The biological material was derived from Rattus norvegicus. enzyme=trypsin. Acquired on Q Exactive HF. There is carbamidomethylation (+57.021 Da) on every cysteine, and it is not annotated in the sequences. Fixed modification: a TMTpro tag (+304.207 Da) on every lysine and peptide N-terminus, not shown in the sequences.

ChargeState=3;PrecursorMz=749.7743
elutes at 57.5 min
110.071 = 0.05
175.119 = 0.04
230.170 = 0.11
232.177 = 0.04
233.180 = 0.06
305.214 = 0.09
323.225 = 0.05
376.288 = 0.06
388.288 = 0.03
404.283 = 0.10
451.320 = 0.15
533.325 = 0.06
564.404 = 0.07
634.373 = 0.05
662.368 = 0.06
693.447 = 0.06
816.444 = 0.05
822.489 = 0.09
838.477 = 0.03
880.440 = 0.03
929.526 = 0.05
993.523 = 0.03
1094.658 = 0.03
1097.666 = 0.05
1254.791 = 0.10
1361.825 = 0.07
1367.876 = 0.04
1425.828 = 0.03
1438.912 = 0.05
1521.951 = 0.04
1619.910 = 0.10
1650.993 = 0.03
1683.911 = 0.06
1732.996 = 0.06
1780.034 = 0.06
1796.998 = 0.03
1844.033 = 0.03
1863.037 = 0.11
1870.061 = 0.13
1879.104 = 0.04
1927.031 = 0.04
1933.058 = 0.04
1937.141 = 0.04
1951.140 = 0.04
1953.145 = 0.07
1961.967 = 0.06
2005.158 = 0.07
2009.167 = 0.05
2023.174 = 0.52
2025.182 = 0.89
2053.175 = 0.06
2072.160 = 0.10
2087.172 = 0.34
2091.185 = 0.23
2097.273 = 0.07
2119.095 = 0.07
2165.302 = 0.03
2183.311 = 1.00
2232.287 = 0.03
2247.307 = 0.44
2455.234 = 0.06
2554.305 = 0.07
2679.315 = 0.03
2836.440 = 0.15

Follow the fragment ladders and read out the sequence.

The precursor appears at m/z 749.7743 with charge 3+; its neutral mass is 2246.301 Da.

y series | from C-terminus | start H2O + H+ (19.018):
y1 451.320: +432.302 = K(+304.21)
y2 564.404: +113.084 = L/I
y3 693.447: +129.043 = E
y4 822.489: +129.042 = E
y5 1254.791: +432.302 = K(+304.21)
y6 1367.876: +113.085 = L/I
y7 1438.912: +71.036 = A
y? 1844.033: +405.121 = an open gap
From the end of the y ladder to the whole peptide (MH+): 403.28 = V with the terminal +304.21

The b ions, taken from the N-terminus, build up from a proton (1.007):
b1 404.283: +403.276 = V with the terminal +304.21
b2 533.325: +129.042 = E
b3 662.368: +129.043 = E
b5 880.440: +218.072 = a gap (could be A + M(+15.99), or M + S, in either order)
b6 993.523: +113.083 = L/I
b7 1425.828: +432.305 = K(+304.21)
b9 1683.911: +258.083 = perhaps E + E
b10 1796.998: +113.087 = L/I
From the last b ion up to MH+ less water: 432.30 = K(+304.21)

From b 662.368, y 1438.912 and the neutral mass: 147.04 = M(+15.99)

The peptide in the match is VEEM[Oxidation]AIKEEIK, at 2246.301 Da by calculation. The ladders do not distinguish L from I.

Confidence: almost certain, 99%
Fragment ions: whole tag 305.214, a1 376.288, b1 404.283, y1 451.320, b2 533.325, y2 564.404, a3 634.373, b3 662.368, y3 693.447, b5-CH4SO 816.444, y4 822.489, b5 880.440, b6-CH4SO 929.526, b6 993.523, y5 1254.791, b7-CH4SO 1361.825, y6 1367.876, b7 1425.828, y7 1438.912, y8-CH4SO 1521.951, b9-CH4SO 1619.910, y9-CH4SO 1650.993, b9 1683.911, b10-CH4SO 1732.996, y10-CH4SO 1780.034, b10 1796.998, y10 1844.033, p 2247.307